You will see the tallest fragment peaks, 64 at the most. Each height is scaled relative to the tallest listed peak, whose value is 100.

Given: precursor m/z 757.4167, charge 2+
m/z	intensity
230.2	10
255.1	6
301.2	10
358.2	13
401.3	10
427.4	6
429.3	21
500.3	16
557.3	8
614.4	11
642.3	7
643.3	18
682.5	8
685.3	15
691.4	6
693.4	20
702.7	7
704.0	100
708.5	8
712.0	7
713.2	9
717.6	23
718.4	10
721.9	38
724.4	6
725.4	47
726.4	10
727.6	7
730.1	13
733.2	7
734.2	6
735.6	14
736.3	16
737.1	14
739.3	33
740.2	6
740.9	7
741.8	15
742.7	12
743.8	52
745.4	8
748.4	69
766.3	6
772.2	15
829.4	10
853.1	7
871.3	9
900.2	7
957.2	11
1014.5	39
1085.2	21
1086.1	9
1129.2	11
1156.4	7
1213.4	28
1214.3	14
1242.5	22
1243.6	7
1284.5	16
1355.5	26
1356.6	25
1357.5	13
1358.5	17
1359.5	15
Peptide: [TMT6plex]-AGAAGGASVGGSGLPR [99%]
Calculated monoisotopic mass: 1512.8211 Da
Precursor mass error: -1.5 ppm
Bonds covered: 10 of 15
Species: Homo sapiens
Precursor neutral mass: 1512.819 Da
Stretches of unproven order: G10-L14, P15-R16
Interpreted peaks:
255.1,y(2)-NH3
301.2,b(1)
358.2,b(2)
401.3,a(3)
429.3,b(3)
500.3,b(4)
557.3,b(5)
614.4,b(6)
643.3,y(7)
685.3,b(7)
724.4,y(8)-H2O
748.4,precursor-H2O^2
772.2,b(8)
829.4,y(9)
871.3,b(9)
957.2,y(11)
1014.5,y(12)
1156.4,y(14)
1213.4,y(15)
1214.3,y(15)+i
1242.5,b(14)
1243.6,b(14)+i

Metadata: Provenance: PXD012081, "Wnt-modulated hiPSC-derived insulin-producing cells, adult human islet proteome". This sample is of Homo sapiens origin. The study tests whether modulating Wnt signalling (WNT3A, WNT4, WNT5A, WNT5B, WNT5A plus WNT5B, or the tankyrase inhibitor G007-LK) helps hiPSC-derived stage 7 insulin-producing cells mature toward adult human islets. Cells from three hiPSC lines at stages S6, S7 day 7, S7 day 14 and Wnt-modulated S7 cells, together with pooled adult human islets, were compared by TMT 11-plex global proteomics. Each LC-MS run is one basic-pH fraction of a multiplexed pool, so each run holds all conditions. Cleavage enzyme: trypsin. The fragmentation method was CID, and the measurements were made on Orbitrap Fusion. Expect fragment mass errors of up to 0.5 m/z.